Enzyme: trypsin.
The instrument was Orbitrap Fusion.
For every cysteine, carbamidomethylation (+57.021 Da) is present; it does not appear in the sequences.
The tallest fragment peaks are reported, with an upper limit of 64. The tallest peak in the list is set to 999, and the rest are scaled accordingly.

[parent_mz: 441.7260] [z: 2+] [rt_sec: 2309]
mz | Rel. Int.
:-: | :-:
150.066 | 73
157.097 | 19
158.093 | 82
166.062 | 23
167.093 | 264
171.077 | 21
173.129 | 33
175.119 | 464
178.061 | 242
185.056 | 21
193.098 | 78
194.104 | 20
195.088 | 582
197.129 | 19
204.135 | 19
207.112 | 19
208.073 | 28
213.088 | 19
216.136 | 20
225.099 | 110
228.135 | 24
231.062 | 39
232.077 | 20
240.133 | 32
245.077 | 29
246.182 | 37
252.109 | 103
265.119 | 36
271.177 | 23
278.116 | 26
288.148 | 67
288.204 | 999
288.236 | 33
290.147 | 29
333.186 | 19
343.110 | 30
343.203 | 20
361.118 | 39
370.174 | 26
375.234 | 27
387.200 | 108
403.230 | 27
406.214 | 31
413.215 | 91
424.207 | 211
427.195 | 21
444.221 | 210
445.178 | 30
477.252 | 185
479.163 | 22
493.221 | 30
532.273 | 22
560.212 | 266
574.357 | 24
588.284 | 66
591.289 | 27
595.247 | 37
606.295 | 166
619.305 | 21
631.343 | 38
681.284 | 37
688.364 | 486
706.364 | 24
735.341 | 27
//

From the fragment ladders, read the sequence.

The precursor is at m/z 441.7260, its charge is 2+, and its neutral mass is 881.437 Da.

y series, read from the C-terminus, starting from water plus a proton (19.018):
y1 175.119: +156.101 = R
y2 288.204: +113.085 = L/I
y3 403.230: +115.026 = D
y4 532.273: +129.043 = E
y5 631.343: +99.070 = V
y6 688.364: +57.021 = G
Mass difference, last y ion to MH+: 194.08 = a gap that could be G + H

For the b series, read from the N-terminus and start from a proton (1.007):
b2 195.088: +194.081 = a gap that could be G + H
b3 252.109: +57.021 = G
b? 595.247: +343.138 = a gap that this step does not resolve
Remainder from the last b ion to MH+ minus water: 269.19 = a gap that could be L/I + R

Result: <194.081>GVEDLR, incomplete where a mass is shown. Read L as L or I.

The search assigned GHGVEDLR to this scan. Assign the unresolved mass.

Gap 194.081 -> GH (194.080)
The whole peptide comes to 881.436 Da, against 881.437 measured.

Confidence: 99%
Peak assignments: 288.204 y2, 195.088 b2, 688.364 y6, 175.119 y1, 167.093 a2, 252.109 b3, 413.215 y7^2, 158.093 y1-NH3, 631.343 y5, 595.247 b6, 245.077 internal-ED, 403.230 y3, 271.177 y2-NH3, 532.273 y4, 157.097 internal-GV
Probable co-eluting peptide: VQKDDGSFGPDR, charge 3, m/z 440.88; its peaks: 228.135 b2, 290.147 y2, 387.200 y3, 444.221 y4, 591.289 y5, 735.341 y7